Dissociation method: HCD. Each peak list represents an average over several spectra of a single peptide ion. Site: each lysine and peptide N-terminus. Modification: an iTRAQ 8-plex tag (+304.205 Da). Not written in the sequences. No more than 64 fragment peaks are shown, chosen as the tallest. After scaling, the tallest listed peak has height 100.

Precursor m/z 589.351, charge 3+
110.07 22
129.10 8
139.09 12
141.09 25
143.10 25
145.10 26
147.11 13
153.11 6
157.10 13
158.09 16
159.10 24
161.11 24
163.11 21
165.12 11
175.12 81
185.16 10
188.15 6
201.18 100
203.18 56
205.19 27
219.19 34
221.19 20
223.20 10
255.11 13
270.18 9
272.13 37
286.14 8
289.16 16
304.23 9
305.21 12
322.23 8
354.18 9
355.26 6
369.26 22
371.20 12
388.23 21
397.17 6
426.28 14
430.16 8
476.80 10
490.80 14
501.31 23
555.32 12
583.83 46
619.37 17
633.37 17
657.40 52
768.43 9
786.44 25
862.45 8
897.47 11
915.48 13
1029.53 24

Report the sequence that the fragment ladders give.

The neutral mass calculated from the precursor m/z 589.351 and charge 3+ is 1765.031 Da.

y series, reading in from the C-terminus, initial value water plus a proton (19.018):
y1 175.12: +156.10 = R
y2 289.16: +114.04 = N
y3 388.23: +99.07 = V
y4 501.31: +113.08 = L/I
y ion 657.40: +156.09 = a gap that could be R, or G + V
y ion 786.44: +129.04 = E
y ion 915.48: +129.04 = E
y ion 1029.53: +114.05 = N
Step from the last y ion to MH+: 736.51 = K(+304.21) with the terminal +304.21

Result: KNEE[156.09]LVNR, incomplete where a mass is shown. Each L may be isoleucine.

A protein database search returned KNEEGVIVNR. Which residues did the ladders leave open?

156.09 Da is GV, whose residues add up to 156.090.
Whole peptide: calculated 1765.031 Da, measured 1765.031.

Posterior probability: 0.99
Matched peaks:
- internal GV-CO, 129.10
- internal GV, 157.10
- y1-NH3, 158.09
- y1, 175.12
- internal GVI, 270.18
- y2-NH3, 272.13
- internal EGV, 286.14
- y2, 289.16
- tag ion, 305.21
- b1²⁺, 369.26
- y3-NH3, 371.20
- y3, 388.23
- b2²⁺, 426.28
- internal NEEG, 430.16
- b3²⁺, 490.80
- y4, 501.31
- b4²⁺, 555.32
- b5²⁺, 583.83
- b6²⁺, 633.37
- y6, 657.40
- y7-H2O, 768.43
- y7, 786.44
- y8-H2O, 897.47
- y8, 915.48
- y9, 1029.53